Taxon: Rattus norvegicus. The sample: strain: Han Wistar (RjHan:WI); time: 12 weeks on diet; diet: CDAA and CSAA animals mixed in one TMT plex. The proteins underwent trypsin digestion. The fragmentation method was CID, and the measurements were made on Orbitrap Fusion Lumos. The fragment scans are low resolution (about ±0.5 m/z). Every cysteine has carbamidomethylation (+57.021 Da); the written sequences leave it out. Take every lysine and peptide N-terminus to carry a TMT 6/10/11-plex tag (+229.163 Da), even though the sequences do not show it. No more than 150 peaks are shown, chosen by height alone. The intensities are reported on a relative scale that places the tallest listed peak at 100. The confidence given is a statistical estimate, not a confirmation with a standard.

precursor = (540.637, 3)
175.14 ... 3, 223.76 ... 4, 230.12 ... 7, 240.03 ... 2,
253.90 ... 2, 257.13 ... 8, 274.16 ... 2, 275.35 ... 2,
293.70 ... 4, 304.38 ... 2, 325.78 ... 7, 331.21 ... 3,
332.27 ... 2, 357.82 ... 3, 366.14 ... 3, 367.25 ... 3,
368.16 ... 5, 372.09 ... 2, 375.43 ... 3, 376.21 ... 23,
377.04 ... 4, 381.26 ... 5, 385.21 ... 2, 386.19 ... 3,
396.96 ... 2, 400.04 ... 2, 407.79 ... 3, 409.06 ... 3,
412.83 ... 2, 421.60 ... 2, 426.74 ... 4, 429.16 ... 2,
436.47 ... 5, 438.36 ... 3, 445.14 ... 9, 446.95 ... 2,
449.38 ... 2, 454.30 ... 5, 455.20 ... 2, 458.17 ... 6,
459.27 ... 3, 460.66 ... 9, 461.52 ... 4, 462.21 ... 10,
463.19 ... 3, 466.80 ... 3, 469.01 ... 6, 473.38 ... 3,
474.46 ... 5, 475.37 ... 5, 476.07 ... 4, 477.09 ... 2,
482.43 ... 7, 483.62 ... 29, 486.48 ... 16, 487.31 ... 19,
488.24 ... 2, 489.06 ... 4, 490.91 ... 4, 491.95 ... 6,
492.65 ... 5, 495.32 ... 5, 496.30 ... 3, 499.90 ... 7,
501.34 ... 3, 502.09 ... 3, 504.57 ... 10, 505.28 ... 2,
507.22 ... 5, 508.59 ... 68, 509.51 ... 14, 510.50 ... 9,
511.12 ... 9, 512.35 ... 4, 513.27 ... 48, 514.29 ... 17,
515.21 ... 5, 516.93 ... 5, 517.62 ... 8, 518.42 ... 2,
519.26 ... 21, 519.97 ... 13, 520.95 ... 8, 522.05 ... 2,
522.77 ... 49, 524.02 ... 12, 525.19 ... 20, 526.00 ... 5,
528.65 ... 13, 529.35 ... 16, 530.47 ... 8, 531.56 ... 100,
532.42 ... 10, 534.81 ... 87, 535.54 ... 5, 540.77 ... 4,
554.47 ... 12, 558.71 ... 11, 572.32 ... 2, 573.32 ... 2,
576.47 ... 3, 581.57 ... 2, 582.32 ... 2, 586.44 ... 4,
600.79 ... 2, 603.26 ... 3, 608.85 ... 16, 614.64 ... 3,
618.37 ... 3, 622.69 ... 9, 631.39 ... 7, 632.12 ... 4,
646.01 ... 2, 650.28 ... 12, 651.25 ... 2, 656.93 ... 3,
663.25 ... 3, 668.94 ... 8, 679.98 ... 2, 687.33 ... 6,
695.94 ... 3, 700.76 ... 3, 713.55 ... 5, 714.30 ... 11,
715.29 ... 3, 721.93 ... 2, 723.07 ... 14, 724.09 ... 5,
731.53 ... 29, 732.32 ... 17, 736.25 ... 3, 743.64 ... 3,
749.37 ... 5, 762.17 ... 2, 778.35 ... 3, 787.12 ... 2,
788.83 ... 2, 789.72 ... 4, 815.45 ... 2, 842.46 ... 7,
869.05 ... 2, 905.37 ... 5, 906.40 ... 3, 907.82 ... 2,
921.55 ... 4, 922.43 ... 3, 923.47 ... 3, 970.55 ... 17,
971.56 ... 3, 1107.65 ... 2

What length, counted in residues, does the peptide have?
A total of 10 residues.

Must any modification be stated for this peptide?
No, none to report.

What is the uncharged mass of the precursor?
Multiplying (m/z − 1.00728) by 3 gives a neutral mass of 1618.889 Da.

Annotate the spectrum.
* 376.21 = y1
* 513.27 = y2
* 257.13 = y2++
* 650.28 = y3
* 778.35 = y4
* 517.62 = y6++
* 458.17 = b2
* 529.35 = b3
* 714.30 = b5
* 842.46 = b6
* 970.55 = b7
* 554.47 = b8++
* 534.81 = prec-H2O+++
* 377.04 = y1 iso1
* 514.29 = y2 iso1
* 651.25 = y3 iso1
* 715.29 = b5 iso1
* 971.56 = b7 iso1

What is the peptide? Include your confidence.
  EVAGQQQHHK (0.99)

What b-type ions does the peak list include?
b2, b3, b5, b6, b7 and b8.

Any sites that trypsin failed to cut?
Missed cleavages: none.

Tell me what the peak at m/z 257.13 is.
At m/z 257.13: y2++, corresponding to the last 2 residues (HK), charge 2+.